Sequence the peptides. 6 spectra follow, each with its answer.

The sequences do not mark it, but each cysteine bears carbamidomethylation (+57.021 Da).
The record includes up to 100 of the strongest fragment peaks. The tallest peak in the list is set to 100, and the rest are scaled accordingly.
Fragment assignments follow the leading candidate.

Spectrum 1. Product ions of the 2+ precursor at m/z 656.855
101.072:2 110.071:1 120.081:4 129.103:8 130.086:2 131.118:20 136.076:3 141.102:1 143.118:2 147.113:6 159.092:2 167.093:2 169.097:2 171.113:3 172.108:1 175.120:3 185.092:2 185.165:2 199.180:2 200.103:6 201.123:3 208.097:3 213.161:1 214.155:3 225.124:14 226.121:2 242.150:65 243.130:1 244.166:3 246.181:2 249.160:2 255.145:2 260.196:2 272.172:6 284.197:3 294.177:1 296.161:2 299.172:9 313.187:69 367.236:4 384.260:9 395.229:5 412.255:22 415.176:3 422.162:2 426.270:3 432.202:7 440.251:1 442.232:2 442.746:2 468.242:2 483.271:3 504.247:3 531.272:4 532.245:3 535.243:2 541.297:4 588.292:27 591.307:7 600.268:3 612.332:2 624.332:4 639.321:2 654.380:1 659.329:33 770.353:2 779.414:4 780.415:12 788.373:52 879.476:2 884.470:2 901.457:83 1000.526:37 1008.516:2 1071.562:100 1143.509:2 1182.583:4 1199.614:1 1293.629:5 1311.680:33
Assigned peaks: {"y(10)": 1071.562, "y(8)": 901.457, "b(3)": 313.187, "b(2)": 242.150, "y(7)": 788.373, "y(9)": 1000.526, "y(6)": 659.329, "y(5)": 588.292, "b(4)": 412.255, "b(2)-NH3": 225.124, "int QAV": 299.172, "a(4)": 384.260, "y(3)": 432.202, "y(11)-H2O++": 591.307, "int QA": 200.103, "y(2)": 272.172, "b(4)-NH3": 395.229, "y(4)": 531.272, "y(11)-NH3": 1182.583, "y(1)": 175.120, "a(2)": 214.155, "y(3)-NH3": 415.176, "int AVI": 284.197, "int AV": 171.113, "y(2)-NH3": 255.145, "int VI-CO": 185.165, "imm. Q": 101.072, "int AV-CO": 143.118, "b(3)-NH3": 296.161, "int QA-CO": 172.108, "int VI": 213.161, "y(11)": 1199.614, "b(6)": 654.380}
Top candidate: IQAVIEAGVCPR
Probability correct: 0.99
Chemical formula: C56H97N17O17S; Share of listed intensity explained: 77%

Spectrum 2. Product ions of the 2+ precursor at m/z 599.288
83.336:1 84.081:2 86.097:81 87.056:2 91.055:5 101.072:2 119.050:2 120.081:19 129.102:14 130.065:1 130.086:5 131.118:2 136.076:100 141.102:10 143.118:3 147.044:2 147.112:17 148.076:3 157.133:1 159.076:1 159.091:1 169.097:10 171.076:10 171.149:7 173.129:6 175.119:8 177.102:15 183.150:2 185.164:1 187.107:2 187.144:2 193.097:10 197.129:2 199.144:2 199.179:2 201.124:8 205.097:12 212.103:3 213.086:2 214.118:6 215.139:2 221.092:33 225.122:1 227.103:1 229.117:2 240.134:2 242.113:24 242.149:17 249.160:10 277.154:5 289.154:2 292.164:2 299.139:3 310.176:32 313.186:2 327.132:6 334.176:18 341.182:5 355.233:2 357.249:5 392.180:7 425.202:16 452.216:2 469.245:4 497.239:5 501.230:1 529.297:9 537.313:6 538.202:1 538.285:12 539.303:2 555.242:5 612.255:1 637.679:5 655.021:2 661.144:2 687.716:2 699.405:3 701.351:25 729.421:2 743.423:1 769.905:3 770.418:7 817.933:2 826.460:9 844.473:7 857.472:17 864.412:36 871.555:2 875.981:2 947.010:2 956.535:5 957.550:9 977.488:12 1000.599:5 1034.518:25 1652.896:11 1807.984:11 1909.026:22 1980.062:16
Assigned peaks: {"imm. Y": 136.076, "imm. L/I": 86.097, "y(6)": 864.412, "b(2)": 221.092, "y(2)": 310.176, "y(8)": 1034.518, "y(5)": 701.351, "b(3)": 334.176, "y(1)": 147.112, "y(3)": 425.202, "y(1)-H2O": 129.102, "y(4)": 538.285, "y(7)": 977.488, "a(2)": 193.097, "int LY-CO": 249.160, "int ID-CO": 201.124, "int YID": 392.180, "int YY": 327.132, "y(1)-NH3": 130.086, "b(4)": 497.239, "int LY": 277.154, "int YYID": 555.242, "a(4)": 469.245, "int YY-CO": 299.139, "int ID": 229.117, "imm. K-NH3": 84.081, "y(2)-H2O": 292.164}
Top candidate: YGLYYIDYK
Probability correct: 0.90
Chemical formula: C60H80N10O16; Share of listed intensity explained: 57%

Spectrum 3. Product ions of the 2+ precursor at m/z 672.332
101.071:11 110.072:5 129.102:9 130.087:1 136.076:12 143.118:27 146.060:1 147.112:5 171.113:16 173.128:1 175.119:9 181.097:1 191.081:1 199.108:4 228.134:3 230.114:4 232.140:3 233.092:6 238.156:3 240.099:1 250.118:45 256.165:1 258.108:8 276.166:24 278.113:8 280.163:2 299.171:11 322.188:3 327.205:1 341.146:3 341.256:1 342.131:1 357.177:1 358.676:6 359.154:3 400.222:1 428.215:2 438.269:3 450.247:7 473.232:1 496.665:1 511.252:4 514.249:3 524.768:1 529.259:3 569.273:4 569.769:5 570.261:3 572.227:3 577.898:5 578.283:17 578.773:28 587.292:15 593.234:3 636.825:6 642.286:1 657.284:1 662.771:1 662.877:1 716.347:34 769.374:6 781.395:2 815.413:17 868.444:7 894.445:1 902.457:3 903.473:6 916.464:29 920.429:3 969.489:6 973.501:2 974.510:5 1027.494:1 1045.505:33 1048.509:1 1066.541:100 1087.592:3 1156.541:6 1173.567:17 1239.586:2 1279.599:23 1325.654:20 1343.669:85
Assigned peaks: {"p": 1343.669, "y(5)": 716.347, "y(8)": 1045.505, "y(7)": 916.464, "y(9)-NH3++": 578.773, "a(2)": 143.118, "y(9)-H2O++": 578.283, "y(9)": 1173.567, "y(6)": 815.413, "b(2)": 171.113, "y(9)++": 587.292, "imm. Q": 101.071, "b(3)": 299.171, "y(1)": 175.119, "y(3)": 450.247, "y(9)-NH3": 1156.541, "y(5)++": 358.676, "y(10)++": 636.825, "imm. H": 110.072, "b(5)-H2O": 511.252, "int QET-H2O": 341.146, "y(2)": 322.188, "y(8)-H2O++": 514.249, "b(5)": 529.259, "int QET": 359.154, "b(4)": 428.215, "y(8)-H2O": 1027.494, "int VQE": 357.177, "a(4)": 400.222}
Top candidate: AVQETVHEQFR
Probability correct: 0.99
Chemical formula: C58H90N18O19; Share of listed intensity explained: 52%

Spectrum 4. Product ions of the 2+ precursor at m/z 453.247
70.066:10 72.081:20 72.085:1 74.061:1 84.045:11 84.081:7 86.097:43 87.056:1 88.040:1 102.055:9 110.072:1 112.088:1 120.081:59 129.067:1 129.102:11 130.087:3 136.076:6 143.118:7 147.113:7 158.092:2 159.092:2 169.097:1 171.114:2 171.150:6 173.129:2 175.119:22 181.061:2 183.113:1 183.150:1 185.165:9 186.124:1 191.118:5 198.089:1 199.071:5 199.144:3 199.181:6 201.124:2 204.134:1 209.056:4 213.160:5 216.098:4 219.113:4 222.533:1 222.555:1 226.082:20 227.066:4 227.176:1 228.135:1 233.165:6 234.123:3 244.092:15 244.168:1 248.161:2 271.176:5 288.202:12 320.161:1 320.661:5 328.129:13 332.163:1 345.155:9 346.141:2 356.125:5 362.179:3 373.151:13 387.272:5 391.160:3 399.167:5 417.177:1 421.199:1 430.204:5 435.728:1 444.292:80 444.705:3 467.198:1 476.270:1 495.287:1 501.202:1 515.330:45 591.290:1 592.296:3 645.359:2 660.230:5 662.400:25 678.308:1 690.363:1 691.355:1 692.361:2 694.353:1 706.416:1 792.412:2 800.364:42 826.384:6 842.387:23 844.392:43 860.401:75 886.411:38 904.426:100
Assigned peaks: {"y(4)": 444.292, "imm. F": 120.081, "y(5)": 515.330, "imm. L/I": 86.097, "y(6)": 662.400, "y(1)": 175.119, "imm. V": 72.081, "b(2)-H2O": 226.082, "b(2)": 244.092, "b(3)-H2O": 373.151, "y(2)": 288.202, "imm. E-H2O": 84.045, "int VI-CO": 185.165, "a(1)": 102.055, "int FA-CO": 191.118, "int VI": 213.160, "y(2)-NH3": 271.176, "y(3)": 387.272, "a(2)": 216.098, "b(2)-NH3": 227.066, "int FA": 219.113, "b(3)": 391.160, "y(1)-NH3": 158.092, "imm. N": 87.056, "imm. R-NH3": 112.088, "int AG": 129.067, "int AGV": 228.135}
Top candidate: ENFAGVIR
Probability correct: 0.99
Chemical formula: C40H64N12O12; Share of listed intensity explained: 45%

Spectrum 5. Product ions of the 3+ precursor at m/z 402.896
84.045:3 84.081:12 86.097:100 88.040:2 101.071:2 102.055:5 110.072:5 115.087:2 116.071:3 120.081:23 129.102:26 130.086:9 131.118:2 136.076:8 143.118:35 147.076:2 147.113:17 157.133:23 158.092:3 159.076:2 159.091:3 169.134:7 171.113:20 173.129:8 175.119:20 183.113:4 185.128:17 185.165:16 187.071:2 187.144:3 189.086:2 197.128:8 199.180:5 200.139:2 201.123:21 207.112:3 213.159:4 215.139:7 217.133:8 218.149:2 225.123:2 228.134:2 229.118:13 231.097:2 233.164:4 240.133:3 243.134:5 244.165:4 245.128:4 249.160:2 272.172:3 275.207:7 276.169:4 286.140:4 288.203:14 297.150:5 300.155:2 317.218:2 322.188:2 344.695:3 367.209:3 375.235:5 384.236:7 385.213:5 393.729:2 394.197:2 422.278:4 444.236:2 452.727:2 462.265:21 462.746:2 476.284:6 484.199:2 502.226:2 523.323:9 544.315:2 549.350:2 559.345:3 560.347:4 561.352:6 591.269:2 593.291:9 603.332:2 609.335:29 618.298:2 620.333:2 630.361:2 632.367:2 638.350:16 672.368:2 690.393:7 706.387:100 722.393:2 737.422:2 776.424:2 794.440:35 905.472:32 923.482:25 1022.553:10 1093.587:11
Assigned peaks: {"imm. L/I": 86.097, "y(7)": 794.440, "y(8)-H2O": 905.472, "y(1)-H2O": 129.102, "y(8)": 923.482, "a(2)": 157.133, "imm. F": 120.081, "y(1)": 147.113, "b(2)": 185.128, "y(5)": 638.350, "imm. K-NH3": 84.081, "y(10)": 1093.587, "y(9)": 1022.553, "y(4)": 523.323, "y(1)-NH3": 130.086, "y(2)": 275.207, "imm. E": 102.055, "int VEG": 286.140, "y(3)": 422.278, "imm. E-H2O": 84.045, "y(6)": 737.422, "int AVE": 300.155, "y(5)-H2O": 620.333, "y(7)-H2O": 776.424, "imm. D": 88.040}
Top candidate: IAVEGVDTFKK
Probability correct: 0.99
Chemical formula: C55H91N13O17; Share of listed intensity explained: 44%

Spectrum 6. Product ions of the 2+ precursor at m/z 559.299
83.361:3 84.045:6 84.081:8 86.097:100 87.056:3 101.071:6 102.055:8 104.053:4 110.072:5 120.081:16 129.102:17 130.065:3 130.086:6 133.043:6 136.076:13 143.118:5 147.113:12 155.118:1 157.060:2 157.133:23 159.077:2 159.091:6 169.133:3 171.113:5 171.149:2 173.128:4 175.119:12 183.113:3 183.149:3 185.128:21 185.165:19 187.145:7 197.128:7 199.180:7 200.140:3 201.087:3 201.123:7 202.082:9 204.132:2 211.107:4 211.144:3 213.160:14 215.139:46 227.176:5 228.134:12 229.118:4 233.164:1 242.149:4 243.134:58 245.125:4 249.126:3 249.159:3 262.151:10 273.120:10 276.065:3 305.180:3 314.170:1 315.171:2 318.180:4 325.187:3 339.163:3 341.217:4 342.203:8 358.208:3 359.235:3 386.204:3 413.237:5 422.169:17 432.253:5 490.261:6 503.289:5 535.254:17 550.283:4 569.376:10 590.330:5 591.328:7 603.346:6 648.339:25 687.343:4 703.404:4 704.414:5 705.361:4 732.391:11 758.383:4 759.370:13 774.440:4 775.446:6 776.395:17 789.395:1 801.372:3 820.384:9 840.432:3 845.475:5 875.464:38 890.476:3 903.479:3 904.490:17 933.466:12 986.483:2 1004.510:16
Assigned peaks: {"imm. L/I": 86.097, "y(1)": 175.119, "y(6)": 732.391, "b(4)": 273.120, "y(2)": 262.151, "b(3)": 202.082, "int ILD": 342.203, "imm. E": 102.055, "y(5)": 603.346, "imm. E-H2O": 84.045, "y(4)": 490.261, "y(7)": 845.475, "int GAL": 242.149, "y(2)-NH3": 245.125, "a(5)": 358.208, "b(5)": 386.204, "int ALE": 314.170}
Top candidate: SGGALEILDSR
Probability correct: 0.85
Chemical formula: C46H80N14O18; Share of listed intensity explained: 23%; Source protein: Indole-3-acetic acid-amido synthetase GH3.17 (GH3.17, Q9FZ87)
Likely co-fragmented peptide: IALDLCEGVK [z=2] - y(1) 147.113, b(2) 185.128, b(4) 413.237, y(6) 705.361, y(7) 820.384, y(8) 933.466, y(9) 1004.510

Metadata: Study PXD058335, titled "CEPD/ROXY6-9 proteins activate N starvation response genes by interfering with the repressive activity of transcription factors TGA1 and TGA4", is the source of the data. Organism(s): Arabidopsis thaliana. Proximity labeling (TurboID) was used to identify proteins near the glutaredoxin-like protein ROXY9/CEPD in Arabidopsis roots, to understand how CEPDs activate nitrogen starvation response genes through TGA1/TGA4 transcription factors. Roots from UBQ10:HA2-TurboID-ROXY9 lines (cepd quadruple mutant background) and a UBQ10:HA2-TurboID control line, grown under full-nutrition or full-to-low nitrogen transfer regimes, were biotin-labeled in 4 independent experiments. Proteolytic enzyme: trypsin. Tandem mass spectra were obtained on Q Exactive HF. Fragments with a clear isotope pattern were recalculated as singly charged ions.